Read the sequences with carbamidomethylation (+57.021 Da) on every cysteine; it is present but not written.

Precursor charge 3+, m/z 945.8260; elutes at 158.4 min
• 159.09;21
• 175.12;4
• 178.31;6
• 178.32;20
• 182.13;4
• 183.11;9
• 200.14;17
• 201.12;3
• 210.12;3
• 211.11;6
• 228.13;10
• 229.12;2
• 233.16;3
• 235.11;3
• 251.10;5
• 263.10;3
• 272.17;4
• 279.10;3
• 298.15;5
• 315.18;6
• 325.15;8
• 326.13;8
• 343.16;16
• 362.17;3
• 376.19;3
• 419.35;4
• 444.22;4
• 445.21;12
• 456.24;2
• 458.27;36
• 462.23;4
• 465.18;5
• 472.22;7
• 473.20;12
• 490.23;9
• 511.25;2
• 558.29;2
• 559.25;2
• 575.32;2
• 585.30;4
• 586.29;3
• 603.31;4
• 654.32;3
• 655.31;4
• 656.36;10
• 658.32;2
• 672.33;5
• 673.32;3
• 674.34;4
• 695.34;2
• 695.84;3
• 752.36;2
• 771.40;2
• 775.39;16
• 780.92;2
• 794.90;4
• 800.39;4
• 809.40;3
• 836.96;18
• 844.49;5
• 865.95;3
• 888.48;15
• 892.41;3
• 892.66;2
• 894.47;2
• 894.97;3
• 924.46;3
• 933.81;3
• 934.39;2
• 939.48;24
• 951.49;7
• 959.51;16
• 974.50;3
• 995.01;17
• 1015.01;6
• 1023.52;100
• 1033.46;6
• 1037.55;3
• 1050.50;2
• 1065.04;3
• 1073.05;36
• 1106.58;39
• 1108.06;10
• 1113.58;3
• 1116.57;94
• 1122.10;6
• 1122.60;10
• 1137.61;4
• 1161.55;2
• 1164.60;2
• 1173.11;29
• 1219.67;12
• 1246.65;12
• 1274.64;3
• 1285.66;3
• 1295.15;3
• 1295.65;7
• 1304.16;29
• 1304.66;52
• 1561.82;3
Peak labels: [(159.09, "imm(W)"), (175.12, "y1"), (251.10, "a2"), (279.10, "b2"), (456.24, "internal-IDNL"), (458.27, "y4"), (465.18, "b3"), (674.34, "y6"), (695.34, "b11++"), (695.84, "b11++ isotope"), (752.36, "b12++"), (775.39, "y7"), (800.39, "b13-NH3++"), (888.48, "y8"), (934.39, "b7"), (959.51, "y9"), (974.50, "b16++"), (1033.46, "b8"), (1073.05, "b18-NH3++"), (1106.58, "y10"), (1113.58, "y20-NH3++"), (1122.10, "y20++"), (1122.60, "y20++ isotope"), (1161.55, "b9"), (1219.67, "y11"), (1246.65, "a10"), (1274.64, "b10"), (1561.82, "y14")]
Best candidate: DYWKPEDVKIDNLIFAITTDPSVR (prob. 99%)
Mods: none | Chemical formula: C130H199N31O40 | Precursor mass error: +2.5 ppm | Intensity explained: 29% | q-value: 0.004 | Measured neutral mass: 2834.456 Da
Probably mixed in: QVDFLSVGSNDLTQYLLAVDRNNPR (3+, m/z 945.49): b2 228.13, y2 272.17, b3 343.16, b4 490.23, b5 603.31, y5 656.36

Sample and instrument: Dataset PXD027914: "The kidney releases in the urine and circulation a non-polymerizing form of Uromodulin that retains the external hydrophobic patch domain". Sample details: organism: Homo sapiens; method: Orbitrap Fusion Lumos, trypsin digest, EThcD. Peptides were generated by digestion with trypsin. MS/MS fragmentation: HCD.